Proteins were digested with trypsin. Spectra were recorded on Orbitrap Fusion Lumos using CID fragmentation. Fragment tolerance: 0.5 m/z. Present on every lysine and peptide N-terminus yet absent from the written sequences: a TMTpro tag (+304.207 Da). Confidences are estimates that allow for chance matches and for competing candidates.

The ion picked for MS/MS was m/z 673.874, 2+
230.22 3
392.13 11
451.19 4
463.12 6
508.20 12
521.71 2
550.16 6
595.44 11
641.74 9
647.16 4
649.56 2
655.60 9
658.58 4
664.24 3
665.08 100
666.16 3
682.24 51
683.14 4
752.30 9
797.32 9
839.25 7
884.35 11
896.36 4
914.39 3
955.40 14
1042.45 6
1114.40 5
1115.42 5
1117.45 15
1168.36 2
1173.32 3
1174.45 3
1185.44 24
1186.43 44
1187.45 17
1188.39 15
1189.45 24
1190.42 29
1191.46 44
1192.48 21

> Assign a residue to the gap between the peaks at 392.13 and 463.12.
Taking the difference yields 70.99, in agreement with alanine (A), residue mass 71.04.

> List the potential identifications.
SASDSSGK
ID confidence: confident, 99%

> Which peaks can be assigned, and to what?
392.13: b1
451.19: y1
463.12: b2
508.20: y2
550.16: b3
595.44: y3
647.16: b4-H2O
664.24: y4-H2O
665.08: precursor-H2O^2+
682.24: y4
683.14: y4 isotope
752.30: b5
797.32: y5
839.25: b6
884.35: y6
896.36: b7
955.40: y7

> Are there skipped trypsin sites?
It has none.